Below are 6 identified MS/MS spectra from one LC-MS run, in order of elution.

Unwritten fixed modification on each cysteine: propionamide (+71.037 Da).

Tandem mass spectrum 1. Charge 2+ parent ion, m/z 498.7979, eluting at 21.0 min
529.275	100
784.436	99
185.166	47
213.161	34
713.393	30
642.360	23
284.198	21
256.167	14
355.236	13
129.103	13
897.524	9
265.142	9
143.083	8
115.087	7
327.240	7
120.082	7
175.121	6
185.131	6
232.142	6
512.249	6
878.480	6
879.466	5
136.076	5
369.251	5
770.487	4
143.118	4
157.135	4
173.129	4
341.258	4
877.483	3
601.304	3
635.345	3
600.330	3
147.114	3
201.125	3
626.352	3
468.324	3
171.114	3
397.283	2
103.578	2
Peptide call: VLAALPAEGR, probability 99%
Calculated monoisotopic mass: 995.5764 Da; Cleavages seen: 7 of 9
Fragment assignments:
115.087 → int(AA-CO)
143.083 → int(AA)
157.135 → int(LA-CO)
175.121 → y1
185.131 → int(LA)
185.166 → a2
213.161 → b2
232.142 → y2
256.167 → int(LAA)
265.142 → y5++
284.198 → b3
327.240 → a4
355.236 → b4
369.251 → int(LAAL)
468.324 → b5
512.249 → y5-NH3
529.275 → y5
642.360 → y6
713.393 → y7
784.436 → y8
897.524 → y9

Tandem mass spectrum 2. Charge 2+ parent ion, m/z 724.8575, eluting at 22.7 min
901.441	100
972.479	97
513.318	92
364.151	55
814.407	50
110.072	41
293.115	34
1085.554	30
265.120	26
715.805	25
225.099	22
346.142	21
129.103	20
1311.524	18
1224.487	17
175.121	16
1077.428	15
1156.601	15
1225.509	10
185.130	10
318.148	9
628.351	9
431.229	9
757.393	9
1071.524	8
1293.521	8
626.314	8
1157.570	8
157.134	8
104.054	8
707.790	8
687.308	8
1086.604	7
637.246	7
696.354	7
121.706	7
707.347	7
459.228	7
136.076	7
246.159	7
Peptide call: EYALASGEDPAVAR, probability 99%
Calculated monoisotopic mass: 1447.6943 Da; Cleavages seen: 10 of 13
Fragment assignments:
136.076 → Imm-Y
157.134 → int(AL-CO)
175.121 → y1
185.130 → int(AL)
246.159 → y2
265.120 → a2
293.115 → b2
346.142 → b3-H2O
364.151 → b3
459.228 → b4-H2O
513.318 → y5
628.351 → y6
757.393 → y7
814.407 → y8
901.441 → y9
972.479 → y10
1085.554 → y11
1156.601 → y12

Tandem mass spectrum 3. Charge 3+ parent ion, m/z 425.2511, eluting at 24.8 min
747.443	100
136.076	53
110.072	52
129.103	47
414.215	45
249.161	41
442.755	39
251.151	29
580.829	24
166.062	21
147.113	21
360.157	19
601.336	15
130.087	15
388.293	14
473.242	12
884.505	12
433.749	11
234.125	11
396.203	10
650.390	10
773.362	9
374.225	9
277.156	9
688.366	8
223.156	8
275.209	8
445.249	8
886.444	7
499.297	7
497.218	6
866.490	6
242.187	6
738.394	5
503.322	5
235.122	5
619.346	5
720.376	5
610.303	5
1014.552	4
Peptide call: IYIHPFDLKK, probability 99%
Calculated monoisotopic mass: 1272.7230 Da; Cleavages seen: 9 of 9
Fragment assignments:
110.072 → Imm-H
129.103 → y1-H2O
130.087 → y1-NH3
136.076 → Imm-Y
147.113 → y1
223.156 → int(IH-CO)
235.122 → int(HP)
242.187 → int(LK)
249.161 → a2
251.151 → int(IH)
275.209 → y2
277.156 → b2
360.157 → int(PFD)
374.225 → y6++
388.293 → y3
414.215 → int(YIH)
433.749 → y7-H2O++
442.755 → y7++
473.242 → int(PFDL)
497.218 → int(HPFD)
499.297 → y8++
503.322 → y4
580.829 → y9++
601.336 → int(PFDLK)
650.390 → y5
747.443 → y6
866.490 → y7-H2O
884.505 → y7
886.444 → b7

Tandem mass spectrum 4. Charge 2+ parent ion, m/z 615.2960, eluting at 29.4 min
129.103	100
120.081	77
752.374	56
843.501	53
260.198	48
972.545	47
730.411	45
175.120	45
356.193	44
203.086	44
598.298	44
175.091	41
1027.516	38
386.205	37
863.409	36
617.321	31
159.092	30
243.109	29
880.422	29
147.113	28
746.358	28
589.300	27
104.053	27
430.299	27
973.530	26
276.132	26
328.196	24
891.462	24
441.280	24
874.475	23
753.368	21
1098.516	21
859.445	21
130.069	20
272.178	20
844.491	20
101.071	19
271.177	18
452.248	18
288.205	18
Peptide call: MAFQYWQQK, probability 99%
Calculated monoisotopic mass: 1228.5699 Da; Cleavages seen: 6 of 8
Fragment assignments:
101.071 → Imm-Q
104.053 → Imm-M
120.081 → Imm-F
129.103 → y1-H2O
147.113 → y1
159.092 → Imm-W
175.091 → a2
203.086 → b2
386.205 → y3-NH3
589.300 → y4
752.374 → y5
863.409 → y6-NH3
880.422 → y6
1027.516 → y7
1098.516 → y8

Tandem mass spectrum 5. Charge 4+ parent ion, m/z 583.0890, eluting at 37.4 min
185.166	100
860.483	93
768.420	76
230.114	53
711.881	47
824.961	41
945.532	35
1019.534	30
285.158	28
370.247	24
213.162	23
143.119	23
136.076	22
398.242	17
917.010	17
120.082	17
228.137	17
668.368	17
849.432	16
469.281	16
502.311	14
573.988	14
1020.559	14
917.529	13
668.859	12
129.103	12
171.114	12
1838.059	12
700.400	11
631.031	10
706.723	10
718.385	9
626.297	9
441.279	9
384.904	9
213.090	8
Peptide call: VLGGLGIAILSTSKGIMTDKQAR, probability 99%
Calculated monoisotopic mass: 2328.3199 Da; Cleavages seen: 12 of 22
Fragment assignments:
143.119 → int(LG-CO)
171.114 → int(LG)
185.166 → a2
213.162 → b2
228.137 → int(LGG)
285.158 → int(GGLG)
502.311 → y4
573.988 → y16+++
668.368 → y12++
711.881 → y13++
718.385 → y6
768.420 → y14++
824.961 → y15++
849.432 → y7
860.483 → y16++
917.010 → y17++
945.532 → y18++
1019.534 → y9

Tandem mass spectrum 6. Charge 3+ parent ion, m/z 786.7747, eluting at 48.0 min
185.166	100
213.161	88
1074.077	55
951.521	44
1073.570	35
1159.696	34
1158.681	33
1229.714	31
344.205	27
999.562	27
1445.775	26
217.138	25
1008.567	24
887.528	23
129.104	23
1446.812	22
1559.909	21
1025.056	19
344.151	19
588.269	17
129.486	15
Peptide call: VIMIDDIIDTAGTITQGAAALKK, probability 90%
Calculated monoisotopic mass: 2357.2876 Da; Cleavages seen: 7 of 22
Fragment assignments:
129.104 → y1-H2O
185.166 → a2
213.161 → b2
344.205 → b3
887.528 → y9
951.521 → y19++
1073.570 → y21++
1074.077 → y21++ M+1
1158.681 → y12
1229.714 → y13
1445.775 → y15

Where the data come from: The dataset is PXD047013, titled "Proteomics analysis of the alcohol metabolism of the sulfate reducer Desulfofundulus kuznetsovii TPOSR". Sample: Desulfofundulus sp. TPOSR. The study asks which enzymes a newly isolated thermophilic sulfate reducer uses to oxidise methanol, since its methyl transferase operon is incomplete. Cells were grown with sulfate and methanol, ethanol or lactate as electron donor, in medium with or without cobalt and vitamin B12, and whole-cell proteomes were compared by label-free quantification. Conditions of this sample: strain: TPOSR (DSM 110707); genome: GCF_011393055.1; material: cells; treatment: lactate (20 mM) as electron donor; time: mid-exponential phase. Cleavage enzyme: trypsin. Tandem mass spectra were obtained on Orbitrap Exploris 480 by means of HCD fragmentation.